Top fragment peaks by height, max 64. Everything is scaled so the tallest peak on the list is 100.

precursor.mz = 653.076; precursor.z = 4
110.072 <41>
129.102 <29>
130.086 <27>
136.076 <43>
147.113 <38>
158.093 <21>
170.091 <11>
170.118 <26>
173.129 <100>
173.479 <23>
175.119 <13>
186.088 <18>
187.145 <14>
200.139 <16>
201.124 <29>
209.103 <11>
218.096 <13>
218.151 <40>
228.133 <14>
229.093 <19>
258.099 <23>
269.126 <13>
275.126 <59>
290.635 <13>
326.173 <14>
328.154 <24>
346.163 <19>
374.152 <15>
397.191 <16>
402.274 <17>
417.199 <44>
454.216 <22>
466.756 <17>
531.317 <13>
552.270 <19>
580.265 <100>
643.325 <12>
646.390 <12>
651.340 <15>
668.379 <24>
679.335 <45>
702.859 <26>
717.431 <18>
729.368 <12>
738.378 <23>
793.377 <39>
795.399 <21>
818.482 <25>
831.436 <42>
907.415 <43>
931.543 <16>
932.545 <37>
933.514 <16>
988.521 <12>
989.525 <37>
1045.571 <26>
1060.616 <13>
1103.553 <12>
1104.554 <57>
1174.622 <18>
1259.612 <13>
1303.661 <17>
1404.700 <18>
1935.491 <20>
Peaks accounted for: 147.113 y1 | 218.151 y2 | 402.274 y4 | 531.317 y5 | 668.379 y6 | 831.436 y7 | 1045.571 y8 | 1174.622 y9 | 1303.661 y10 | 1404.700 y11 | 702.859 y11++ | 738.378 y12++ | 795.399 y13++ | 275.126 b2 | 346.163 b3 | 417.199 b4 | 209.103 b4++ | 580.265 b5 | 290.635 b5++ | 679.335 b6 | 793.377 b7 | 397.191 b7++ | 907.415 b8 | 454.216 b8++ | 129.102 y1-H2O | 130.086 y1-NH3 | 200.139 y2-H2O | 201.124 y2-NH3 | 651.340 y6-NH3 | 326.173 y6-NH3++ | 643.325 y10-H2O++ | 729.368 y12-H2O++ | 328.154 b3-H2O | 552.270 a5 | 158.093 int NA-CO | 186.088 int NA | 228.133 int NL | 229.093 int NN | 110.072 imm. H | 136.076 imm. Y
Proposed peptide: HHAAYVNNLNATEEK[hydroxyisobutyryl]YHEALAK
Confidence: 90%
Calculated monoisotopic mass: 2608.2670 Da | Explained intensity: 66% | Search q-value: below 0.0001 | Source protein: Superoxide dismutase [Mn], mitochondrial (Sod2, P09671) | Protein positions: 54-75 | Measured neutral mass: 2608.275 Da | Residues the ladder does not order: A19-L20

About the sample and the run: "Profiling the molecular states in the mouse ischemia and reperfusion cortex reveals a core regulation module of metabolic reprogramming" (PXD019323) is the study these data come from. Organism(s): Mus musculus. Digestion: trypsin. The spectra come from Q Exactive Plus, and fragmentation was by HCD.